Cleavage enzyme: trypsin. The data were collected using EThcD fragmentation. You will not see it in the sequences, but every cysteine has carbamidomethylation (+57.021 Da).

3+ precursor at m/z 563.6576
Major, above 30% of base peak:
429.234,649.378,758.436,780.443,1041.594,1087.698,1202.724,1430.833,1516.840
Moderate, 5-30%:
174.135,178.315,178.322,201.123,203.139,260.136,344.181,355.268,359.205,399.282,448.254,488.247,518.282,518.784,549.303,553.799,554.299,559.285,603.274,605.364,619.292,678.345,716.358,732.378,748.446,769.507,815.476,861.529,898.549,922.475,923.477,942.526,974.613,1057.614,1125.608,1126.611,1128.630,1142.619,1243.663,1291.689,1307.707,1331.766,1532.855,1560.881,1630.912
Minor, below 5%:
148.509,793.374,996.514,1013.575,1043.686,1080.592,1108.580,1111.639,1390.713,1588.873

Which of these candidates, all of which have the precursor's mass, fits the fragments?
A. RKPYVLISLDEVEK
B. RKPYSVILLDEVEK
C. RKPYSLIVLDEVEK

B - RKPYSVILLDEVEK. Looking at matched b, y, c and z ions, we get 20 for A, 26 for B and 23 for C.

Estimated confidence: 99%
Marked peaks: 174.135 is c1, 260.136 is z2, 359.205 is z3, 399.282 is c3, 488.247 is z4, 603.274 is z5, 619.292 is y5, 649.378 is c5, 716.358 is z6, 732.378 is y6, 748.446 is c6, 780.443 is c13(2+), 861.529 is c7, 942.526 is z8, 974.613 is c8, 1041.594 is z9, 1057.614 is y9, 1087.698 is c9, 1128.630 is z10, 1202.724 is c10, 1291.689 is z11, 1307.707 is y11, 1331.766 is c11, 1430.833 is c12, 1516.840 is z13, 1532.855 is y13